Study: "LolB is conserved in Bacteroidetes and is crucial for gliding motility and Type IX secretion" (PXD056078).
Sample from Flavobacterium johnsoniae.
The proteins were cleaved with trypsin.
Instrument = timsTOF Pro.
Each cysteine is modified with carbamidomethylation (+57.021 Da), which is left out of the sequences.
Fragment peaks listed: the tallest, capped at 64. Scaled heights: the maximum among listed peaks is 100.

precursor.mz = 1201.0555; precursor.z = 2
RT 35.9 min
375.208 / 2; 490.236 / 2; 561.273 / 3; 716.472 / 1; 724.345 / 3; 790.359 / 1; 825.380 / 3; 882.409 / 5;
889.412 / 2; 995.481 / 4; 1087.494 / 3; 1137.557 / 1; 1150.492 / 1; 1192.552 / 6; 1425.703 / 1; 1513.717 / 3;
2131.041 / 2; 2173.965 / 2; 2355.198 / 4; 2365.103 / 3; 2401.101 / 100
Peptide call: NIFADDNVSSSNAALGTYASNNR (high, 99%)
Molecular formula: C99H153N31O39
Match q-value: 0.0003
Protein's organism: Flavobacterium johnsoniae
Neutral mass: 2400.096 Da
Peptide ends: one end was not made by the enzyme
What each peak is:
b3 375.208
y4 490.236
b5 561.273
y6 724.345
y7 825.380
y8 882.409
b8 889.412
y9 995.481
y21++ 1087.494
y11 1137.557
b11 1150.492
precursor-NH3++ 1192.552
y21 2173.965
precursor 2401.101